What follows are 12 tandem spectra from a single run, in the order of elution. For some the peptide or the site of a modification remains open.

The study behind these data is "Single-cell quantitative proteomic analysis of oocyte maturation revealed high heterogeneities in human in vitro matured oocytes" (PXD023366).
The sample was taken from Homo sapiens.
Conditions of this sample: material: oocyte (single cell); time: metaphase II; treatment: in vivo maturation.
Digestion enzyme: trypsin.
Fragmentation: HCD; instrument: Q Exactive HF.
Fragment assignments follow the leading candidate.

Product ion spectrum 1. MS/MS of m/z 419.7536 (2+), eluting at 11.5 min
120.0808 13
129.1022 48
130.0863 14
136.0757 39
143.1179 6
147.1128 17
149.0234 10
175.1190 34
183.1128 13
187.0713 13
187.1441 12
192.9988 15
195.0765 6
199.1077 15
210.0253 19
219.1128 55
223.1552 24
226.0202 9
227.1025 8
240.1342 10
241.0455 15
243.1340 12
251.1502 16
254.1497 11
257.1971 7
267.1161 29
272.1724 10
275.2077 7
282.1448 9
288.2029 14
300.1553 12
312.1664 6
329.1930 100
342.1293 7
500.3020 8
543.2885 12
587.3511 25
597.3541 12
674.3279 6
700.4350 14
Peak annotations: y1 +R 175.1190, y2 +I 288.2029, y5 +LGE 587.3511, y6 +L 700.4350, b2 +HL 251.1502, a2 223.1552
Possible sequences:
1) HLLGEIR isolated at M+1 | fairly high
Theoretical neutral mass: 836.4868 Da

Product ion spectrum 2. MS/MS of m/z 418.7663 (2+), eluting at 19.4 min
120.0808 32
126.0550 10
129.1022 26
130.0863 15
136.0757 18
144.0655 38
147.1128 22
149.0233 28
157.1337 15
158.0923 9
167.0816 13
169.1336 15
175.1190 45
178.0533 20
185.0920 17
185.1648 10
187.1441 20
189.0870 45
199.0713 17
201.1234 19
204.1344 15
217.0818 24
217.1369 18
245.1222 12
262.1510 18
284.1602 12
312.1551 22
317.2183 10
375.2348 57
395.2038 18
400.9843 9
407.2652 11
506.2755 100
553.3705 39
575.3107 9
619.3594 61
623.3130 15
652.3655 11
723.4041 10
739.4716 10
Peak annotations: y1 +K 147.1128, y5 553.3705, y7 +SV 739.4716, b2 +PS 185.0920, b3 +V 284.1602, y1-H2O 129.1022, y1-NH3 130.0863, b2-H2O 167.0816
Possible sequences:
1) PSVPPLVK | low

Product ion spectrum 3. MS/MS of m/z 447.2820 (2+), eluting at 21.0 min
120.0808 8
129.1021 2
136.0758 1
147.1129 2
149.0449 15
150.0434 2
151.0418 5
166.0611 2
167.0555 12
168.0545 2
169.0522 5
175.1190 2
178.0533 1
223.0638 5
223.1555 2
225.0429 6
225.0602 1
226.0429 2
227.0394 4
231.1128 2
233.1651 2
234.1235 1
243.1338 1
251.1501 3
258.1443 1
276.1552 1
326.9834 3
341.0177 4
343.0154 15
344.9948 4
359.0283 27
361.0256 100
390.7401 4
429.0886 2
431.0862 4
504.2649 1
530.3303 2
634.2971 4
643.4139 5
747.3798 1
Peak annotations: y1 +R 175.1190, y4 +LLE 530.3303, y5 +L 643.4139, y6++ +H 390.7401, b2 +IH 251.1501, a2 223.1555
Possible sequences:
1) IHLLLER | medium

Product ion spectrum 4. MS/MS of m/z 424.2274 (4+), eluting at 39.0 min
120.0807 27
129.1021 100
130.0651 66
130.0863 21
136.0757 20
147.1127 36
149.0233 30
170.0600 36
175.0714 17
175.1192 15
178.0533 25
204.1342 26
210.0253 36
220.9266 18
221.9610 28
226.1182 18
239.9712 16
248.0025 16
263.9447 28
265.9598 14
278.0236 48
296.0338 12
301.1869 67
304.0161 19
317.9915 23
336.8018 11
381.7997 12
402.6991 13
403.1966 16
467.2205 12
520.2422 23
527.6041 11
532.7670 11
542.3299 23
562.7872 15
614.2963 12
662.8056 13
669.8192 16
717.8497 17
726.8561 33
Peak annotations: y1 +K 147.1127, y5 542.3299, y9++ 532.7670, y10++ +Y 614.2963, y12++ +PQ 726.8561, y13+++ +K 527.6041, b8++ 520.2422, b12++ 717.8497, y1-H2O 129.1021, y1-NH3 130.0863, y7-H2O++ 402.6991, y8-H2O++ 467.2205, y11-NH3++ 669.8192, Imm-Y 136.0757
Possible sequences:
1) LKPQYLEELPGQLK with a calcium ion in place of two protons (+37.947 Da) (unlocalised) | fairly high

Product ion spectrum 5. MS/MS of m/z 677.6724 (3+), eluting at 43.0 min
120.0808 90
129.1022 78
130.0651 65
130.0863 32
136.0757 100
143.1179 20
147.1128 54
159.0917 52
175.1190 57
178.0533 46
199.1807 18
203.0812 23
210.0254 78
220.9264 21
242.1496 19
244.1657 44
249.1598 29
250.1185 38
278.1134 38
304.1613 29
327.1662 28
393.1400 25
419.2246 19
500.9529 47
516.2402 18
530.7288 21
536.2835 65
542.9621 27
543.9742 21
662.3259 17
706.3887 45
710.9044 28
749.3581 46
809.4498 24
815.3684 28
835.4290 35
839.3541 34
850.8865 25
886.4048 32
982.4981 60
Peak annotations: y1 +K 147.1128, b10++ 530.7288, b15++ 815.3684, b16++ +A 850.8865, b17++ +A 886.4048, y1-H2O 129.1022, y1-NH3 130.0863, a2 143.1179, Imm-F 120.0808
Possible sequences:
1) AVGPHQFLGDQEAIQAAIK, carrying a calcium ion in place of two protons (+37.947 Da) at an undetermined site | low

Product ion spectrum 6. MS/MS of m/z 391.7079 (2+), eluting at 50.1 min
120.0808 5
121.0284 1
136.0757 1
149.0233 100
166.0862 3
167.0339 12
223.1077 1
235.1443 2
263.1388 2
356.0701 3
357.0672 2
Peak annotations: y1 +F 166.0862, y2 +G 223.1077, b2 +VY 263.1388, a2 235.1443, Imm-F 120.0808, Imm-Y 136.0757
Possible sequences:
1) VYVPTGF | low

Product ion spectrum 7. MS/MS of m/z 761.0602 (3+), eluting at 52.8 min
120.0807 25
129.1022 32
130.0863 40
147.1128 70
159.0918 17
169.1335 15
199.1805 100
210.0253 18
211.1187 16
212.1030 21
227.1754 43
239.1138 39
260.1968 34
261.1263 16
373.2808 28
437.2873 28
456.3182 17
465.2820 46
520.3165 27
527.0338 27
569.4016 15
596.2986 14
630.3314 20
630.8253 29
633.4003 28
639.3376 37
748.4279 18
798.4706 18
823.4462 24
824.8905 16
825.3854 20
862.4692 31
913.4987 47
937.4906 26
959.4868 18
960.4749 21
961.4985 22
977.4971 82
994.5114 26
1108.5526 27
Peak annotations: y1 +K 147.1128, y2 +I 260.1968, y3 +L 373.2808, y4 +M[Oxidation] 520.3165, y5 +I 633.4003, y6 +D 748.4279, y7 +N 862.4692, y8 +D 977.4971, b2 +II 227.1754, b4 +TH 465.2820, b7 +PNF 823.4462, b8 +N 937.4906, b9 +G 994.5114, b10 +N 1108.5526, b11++ +T[Dehydrated] 596.2986, b15++ 824.8905, y1-H2O 129.1022, y1-NH3 130.0863, y4-CH4SO 456.3182, y5-CH4SO 569.4016, y7-CH4SO 798.4706, y8-CH4SO 913.4987, y8-H2O 959.4868, y8-NH3 960.4749, a2 199.1805, a4 437.2873, TH-CO internal 211.1187, PN internal 212.1030, TH internal 239.1138, IM[Oxidation] internal 261.1263, Imm-F 120.0807, b15++ 13C 825.3854
Possible sequences:
1) IITHPNFNGNT[Dehydrated]LDNDIM[Oxidation]LIK | fairly high
Theoretical neutral mass: 2280.1573 Da; Error: +0.7 ppm

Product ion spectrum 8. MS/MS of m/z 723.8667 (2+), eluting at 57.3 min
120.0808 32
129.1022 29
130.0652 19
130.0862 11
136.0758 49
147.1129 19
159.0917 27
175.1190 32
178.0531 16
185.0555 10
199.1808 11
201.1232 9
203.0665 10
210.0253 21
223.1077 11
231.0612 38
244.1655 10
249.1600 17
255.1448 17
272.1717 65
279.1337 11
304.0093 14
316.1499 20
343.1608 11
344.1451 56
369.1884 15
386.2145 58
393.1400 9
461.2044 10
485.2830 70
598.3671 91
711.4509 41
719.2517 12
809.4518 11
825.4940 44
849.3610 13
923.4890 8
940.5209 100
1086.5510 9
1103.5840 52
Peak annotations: y1 +R 175.1190, y2 +P 272.1717, y3 +N 386.2145, y4 +V 485.2830, y5 +I 598.3671, y6 +L 711.4509, y7 +N 825.4940, y8 +N[Deamidated] 940.5209, y9 +Y 1103.5840, b2 +DD 231.0612, b3 +L 344.1451, b7 849.3610, y2-NH3 255.1448, y3-NH3 369.1884, y8-NH3 923.4890, y9-NH3 1086.5510, b6-NH3 719.2517, a2 203.0665, a3 316.1499, N[Deamidated]NL internal 343.1608, YN[Deamidated]N internal 393.1400, Imm-Y 136.0758
Possible sequences:
1) DDLYN[Deamidated]NLIVNPR | fairly high
2) DDLYNN[Deamidated]LIVNPR | very low
Positional isomers that this scan does not fully resolve.
Theoretical neutral mass: 1445.7151 Da; Error: +2.6 ppm

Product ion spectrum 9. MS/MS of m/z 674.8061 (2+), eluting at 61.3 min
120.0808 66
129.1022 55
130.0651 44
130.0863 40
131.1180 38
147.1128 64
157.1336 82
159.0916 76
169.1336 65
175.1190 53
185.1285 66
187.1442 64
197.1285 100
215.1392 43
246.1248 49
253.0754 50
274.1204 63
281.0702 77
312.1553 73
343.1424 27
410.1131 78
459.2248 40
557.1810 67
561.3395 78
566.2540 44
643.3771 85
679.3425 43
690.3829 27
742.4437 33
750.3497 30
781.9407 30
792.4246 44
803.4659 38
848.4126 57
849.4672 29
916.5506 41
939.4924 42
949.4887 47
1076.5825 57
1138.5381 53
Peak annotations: y1 +R 175.1190, y4 +FED 566.2540, y5 +I 679.3425, y6 +L 792.4246, y7 +F 939.4924, b2 +C[Pyro-carbamidomethyl]H 281.0702, b3 +E 410.1131, b4 +F 557.1810, a2 253.0754, Imm-F 120.0808
Possible sequences:
1) C[Pyro-carbamidomethyl]HEFLIFEDR | medium

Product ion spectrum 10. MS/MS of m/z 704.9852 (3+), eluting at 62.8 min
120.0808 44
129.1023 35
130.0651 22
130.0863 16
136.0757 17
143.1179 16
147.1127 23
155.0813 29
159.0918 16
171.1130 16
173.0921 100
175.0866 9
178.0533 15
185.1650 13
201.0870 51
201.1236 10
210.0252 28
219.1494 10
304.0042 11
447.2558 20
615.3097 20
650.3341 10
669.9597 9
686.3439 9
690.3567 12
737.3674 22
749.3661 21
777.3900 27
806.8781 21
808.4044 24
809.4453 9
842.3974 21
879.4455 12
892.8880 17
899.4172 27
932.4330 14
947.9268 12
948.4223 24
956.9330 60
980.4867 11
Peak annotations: y1 +K 147.1127, y5 615.3097, y6 +A 686.3439, y13++ 749.3661, y14++ +D 806.8781, y15++ +A 842.3974, y16++ +N 899.4172, y17++ +D 956.9330, b2 +AE 201.0870, y1-H2O 129.1023, y1-NH3 130.0863, y17-H2O++ 947.9268, y17-NH3++ 948.4223, a2 173.0921, Imm-F 120.0808
Possible sequences:
1) AEDNADTLALVFEAPNQEK and a calcium ion in place of two protons (+37.947 Da), position not fixed by the fragments | low

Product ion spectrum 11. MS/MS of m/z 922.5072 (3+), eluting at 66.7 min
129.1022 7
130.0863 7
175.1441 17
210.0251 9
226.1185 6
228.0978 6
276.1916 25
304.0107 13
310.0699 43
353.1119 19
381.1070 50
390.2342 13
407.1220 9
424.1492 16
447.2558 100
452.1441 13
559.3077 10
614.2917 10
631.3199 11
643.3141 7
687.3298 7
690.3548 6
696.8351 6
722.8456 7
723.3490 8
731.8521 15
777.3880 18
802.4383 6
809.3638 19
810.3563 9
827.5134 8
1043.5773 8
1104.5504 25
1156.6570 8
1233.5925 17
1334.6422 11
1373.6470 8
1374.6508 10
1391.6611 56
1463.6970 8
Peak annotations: y5 559.3077, y9 1043.5773, y10 +L 1156.6570, y1-H2O 129.1022, y1-NH3 130.0863
Possible sequences:
1) VPSEESTTLVQNPLLLLENKPSVEK isolated at M+1 | low

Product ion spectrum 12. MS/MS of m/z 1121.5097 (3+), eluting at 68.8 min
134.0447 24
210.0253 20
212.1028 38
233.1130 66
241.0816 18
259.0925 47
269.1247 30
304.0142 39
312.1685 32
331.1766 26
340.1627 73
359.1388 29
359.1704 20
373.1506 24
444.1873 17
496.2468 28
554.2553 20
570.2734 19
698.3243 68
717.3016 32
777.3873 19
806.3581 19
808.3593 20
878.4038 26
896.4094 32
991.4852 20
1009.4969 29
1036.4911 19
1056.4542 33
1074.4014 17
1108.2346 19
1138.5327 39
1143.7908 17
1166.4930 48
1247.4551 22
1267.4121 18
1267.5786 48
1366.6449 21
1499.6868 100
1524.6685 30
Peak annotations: y1 +D 134.0447, y2 +V 233.1130, y16 1499.6868, b8 808.3593, b12 1166.4930, b16 1524.6685, PGG internal 212.1028, PGGG internal 269.1247, PGGGA internal 340.1627, PGGM[Oxidation] internal 359.1388, PGGF internal 359.1704, PTIEE internal 570.2734
Possible sequences:
1) LYQSAGGMPGGM[Oxidation]PGGFPGGGAPPSGGASSGPTIEEVD | very low
2) LYQSAGGMP[Oxidation]GGMPGGFPGGGAPPSGGASSGPTIEEVD | very low
Positional isomers that this scan does not fully resolve.